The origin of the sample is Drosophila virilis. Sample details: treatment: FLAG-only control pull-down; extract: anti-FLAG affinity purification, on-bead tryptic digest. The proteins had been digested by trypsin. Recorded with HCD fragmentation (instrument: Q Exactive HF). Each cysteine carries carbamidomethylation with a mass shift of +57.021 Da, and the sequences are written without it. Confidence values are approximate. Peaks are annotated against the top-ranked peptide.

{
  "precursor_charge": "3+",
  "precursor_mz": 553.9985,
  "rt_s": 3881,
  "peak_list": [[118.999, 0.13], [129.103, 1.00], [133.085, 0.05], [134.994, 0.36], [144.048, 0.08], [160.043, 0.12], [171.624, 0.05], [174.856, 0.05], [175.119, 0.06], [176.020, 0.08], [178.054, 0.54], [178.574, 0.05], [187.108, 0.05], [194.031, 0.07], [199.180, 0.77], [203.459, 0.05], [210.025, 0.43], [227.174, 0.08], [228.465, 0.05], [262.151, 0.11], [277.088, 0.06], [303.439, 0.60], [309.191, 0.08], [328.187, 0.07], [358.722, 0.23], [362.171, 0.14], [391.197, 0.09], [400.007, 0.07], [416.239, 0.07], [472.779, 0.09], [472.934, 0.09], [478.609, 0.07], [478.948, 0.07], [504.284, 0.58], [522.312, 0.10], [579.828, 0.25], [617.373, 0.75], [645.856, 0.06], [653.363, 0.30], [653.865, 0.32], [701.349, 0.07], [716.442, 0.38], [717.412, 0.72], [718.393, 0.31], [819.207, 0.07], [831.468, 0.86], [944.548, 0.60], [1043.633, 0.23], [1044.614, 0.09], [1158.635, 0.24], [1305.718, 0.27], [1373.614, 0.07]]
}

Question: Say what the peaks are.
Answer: [(175.119, "y1"), (199.180, "a2"), (227.174, "b2"), (262.151, "y2"), (309.191, "b5++"), (328.187, "DVL internal"), (358.722, "b6++"), (362.171, "FDV internal"), (391.197, "KFD internal"), (416.239, "y7++"), (472.779, "b8++"), (478.609, "y12+++"), (478.948, "y12+++ isotope"), (504.284, "y4"), (522.312, "b9++"), (579.828, "y10++"), (617.373, "b5"), (653.363, "y11++"), (653.865, "y11++ isotope"), (716.442, "b6"), (717.412, "y12++"), (831.468, "y7"), (944.548, "b8"), (1305.718, "y11")]

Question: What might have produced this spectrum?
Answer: IIKFDVLDVLNKSR - 99%